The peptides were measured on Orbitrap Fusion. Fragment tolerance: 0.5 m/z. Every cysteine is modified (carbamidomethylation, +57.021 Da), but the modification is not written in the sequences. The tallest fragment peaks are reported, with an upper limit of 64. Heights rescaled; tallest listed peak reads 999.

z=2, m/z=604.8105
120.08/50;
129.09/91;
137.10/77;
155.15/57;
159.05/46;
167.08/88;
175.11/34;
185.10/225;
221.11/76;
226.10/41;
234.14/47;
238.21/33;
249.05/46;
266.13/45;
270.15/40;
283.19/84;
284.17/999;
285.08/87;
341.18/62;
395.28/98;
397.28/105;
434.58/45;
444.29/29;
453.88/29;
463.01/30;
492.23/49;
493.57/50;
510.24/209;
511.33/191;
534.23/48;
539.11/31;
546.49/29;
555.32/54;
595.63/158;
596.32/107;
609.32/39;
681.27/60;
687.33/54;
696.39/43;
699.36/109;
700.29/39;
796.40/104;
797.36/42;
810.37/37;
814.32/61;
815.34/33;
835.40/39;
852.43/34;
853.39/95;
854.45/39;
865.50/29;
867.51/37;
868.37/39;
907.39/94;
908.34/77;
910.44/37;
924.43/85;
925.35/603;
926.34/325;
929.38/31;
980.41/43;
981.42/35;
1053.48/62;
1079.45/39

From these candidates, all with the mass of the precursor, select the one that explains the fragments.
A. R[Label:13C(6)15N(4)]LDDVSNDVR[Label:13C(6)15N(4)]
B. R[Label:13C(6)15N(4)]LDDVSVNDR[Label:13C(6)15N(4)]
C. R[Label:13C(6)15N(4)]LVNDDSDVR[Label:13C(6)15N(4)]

A
Matched b and y fragment ions: 12 for A, 8 for B and 7 for C.

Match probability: 99%
Labelled peaks:
167.08	y1-H2O
185.10	y1
266.13	y2-H2O
284.17	y2
395.28	b3
492.23	b4-H2O
510.24	b4
595.63	parent-H2O++
609.32	b5
681.27	y6-H2O
696.39	b6
699.36	y6
700.29	y6 iso1
796.40	y7-H2O
810.37	b7
814.32	y7
815.34	y7 iso1
907.39	b8-H2O
925.35	b8
926.34	b8 iso1
929.38	y8